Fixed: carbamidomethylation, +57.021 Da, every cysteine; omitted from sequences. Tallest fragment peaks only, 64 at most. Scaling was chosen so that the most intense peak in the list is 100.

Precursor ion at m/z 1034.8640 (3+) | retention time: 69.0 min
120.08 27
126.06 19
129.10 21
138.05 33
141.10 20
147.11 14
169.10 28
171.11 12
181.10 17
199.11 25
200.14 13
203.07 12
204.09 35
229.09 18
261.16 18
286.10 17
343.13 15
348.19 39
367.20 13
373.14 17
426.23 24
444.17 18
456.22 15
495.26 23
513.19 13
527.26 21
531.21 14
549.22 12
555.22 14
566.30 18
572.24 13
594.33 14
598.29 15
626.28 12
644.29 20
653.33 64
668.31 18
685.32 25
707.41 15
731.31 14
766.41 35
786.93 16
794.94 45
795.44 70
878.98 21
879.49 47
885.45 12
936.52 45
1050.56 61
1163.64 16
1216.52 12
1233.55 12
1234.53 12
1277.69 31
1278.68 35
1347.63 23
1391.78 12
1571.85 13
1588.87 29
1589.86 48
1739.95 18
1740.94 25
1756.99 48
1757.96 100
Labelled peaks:
147.11 y1
261.16 y2
348.19 y3
495.26 y4
566.30 y5
653.33 y6
766.41 y7
879.49 y8
936.52 y9
1050.56 y10
1163.64 y11
1277.69 y12
1588.87 y15
794.94 y15 2+
1756.99 y17
878.98 y17 2+
203.07 b2
549.22 b6
1233.55 b13
129.10 y1-H2O
1571.85 y15-NH3
1739.95 y17-NH3
286.10 b3-H2O
373.14 b4-H2O
444.17 b5-H2O
531.21 b6-H2O
644.29 b7-H2O
731.31 b8-H2O
1216.52 b13-NH3
141.10 PA-CO internal
169.10 PA internal
171.11 GL internal
181.10 PT-H2O internal
199.11 PT internal
229.09 NN internal
367.20 PAPT internal
426.23 PTLN internal
456.22 NNNI internal
594.33 PAPTLN internal
120.08 imm F
795.44 y15 2+ M+1
1278.68 y12 M+1
1740.94 y17-NH3 M+1
Match: DSTSASLSAANNNIPAPTLNLNGLISAFSNK (confidence 99%)
Mods: none | Chemical formula: C132H216N38O48 | Precursor error: +2.3 ppm | Intensity explained: 69% | Protein match: Peroxidase (OLEA9_A024386, A0A8S0U4X4) | Protein positions: 157-187 | Precursor neutral mass: 3101.570 Da

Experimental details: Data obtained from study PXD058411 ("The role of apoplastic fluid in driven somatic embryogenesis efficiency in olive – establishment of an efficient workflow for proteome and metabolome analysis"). The biological material was derived from Olea europaea subsp. europaea. The study develops a workflow to analyse proteins and metabolites secreted by olive embryogenic cultures into their liquid conditioned medium, to explore factors affecting somatic embryogenesis competence. Secreted proteins were concentrated by lyophilization, precipitated, and identified by LC-MS/MS, while metabolites were profiled by NMR against fresh control medium. Sample details: strain: cultivar Galega vulgar, embryogenic line; material: conditioned culture medium (secretome). Digest: trypsin. The instrument was Orbitrap Exploris 240.